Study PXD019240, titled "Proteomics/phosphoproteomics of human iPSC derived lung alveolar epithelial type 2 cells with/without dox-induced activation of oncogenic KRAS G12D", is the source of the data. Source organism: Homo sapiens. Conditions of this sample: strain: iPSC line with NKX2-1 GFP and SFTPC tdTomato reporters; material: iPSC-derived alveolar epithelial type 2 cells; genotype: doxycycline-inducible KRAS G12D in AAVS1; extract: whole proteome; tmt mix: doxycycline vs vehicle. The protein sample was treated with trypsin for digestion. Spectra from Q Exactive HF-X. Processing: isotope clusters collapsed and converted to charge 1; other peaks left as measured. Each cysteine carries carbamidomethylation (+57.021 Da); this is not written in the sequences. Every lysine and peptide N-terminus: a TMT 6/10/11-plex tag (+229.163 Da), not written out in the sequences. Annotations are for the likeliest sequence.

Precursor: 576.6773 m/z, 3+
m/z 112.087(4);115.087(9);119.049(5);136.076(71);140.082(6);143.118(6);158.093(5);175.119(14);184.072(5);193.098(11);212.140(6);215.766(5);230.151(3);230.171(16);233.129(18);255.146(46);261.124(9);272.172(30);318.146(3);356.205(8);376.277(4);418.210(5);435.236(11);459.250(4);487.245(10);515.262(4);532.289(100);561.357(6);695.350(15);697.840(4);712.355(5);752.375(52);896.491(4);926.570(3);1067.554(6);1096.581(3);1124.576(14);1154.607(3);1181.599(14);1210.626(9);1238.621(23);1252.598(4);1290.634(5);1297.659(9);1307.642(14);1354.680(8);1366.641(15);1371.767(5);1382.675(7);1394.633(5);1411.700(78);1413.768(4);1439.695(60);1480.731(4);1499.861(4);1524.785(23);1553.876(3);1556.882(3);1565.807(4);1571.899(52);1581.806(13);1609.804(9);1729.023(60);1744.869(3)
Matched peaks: y1 +K (376.277); y3 +GQ (561.357); imm(R-NH3) (112.087); intact tag (230.171)
First choice: ASGTTRPGPLGQK (50%); or anything else (50%)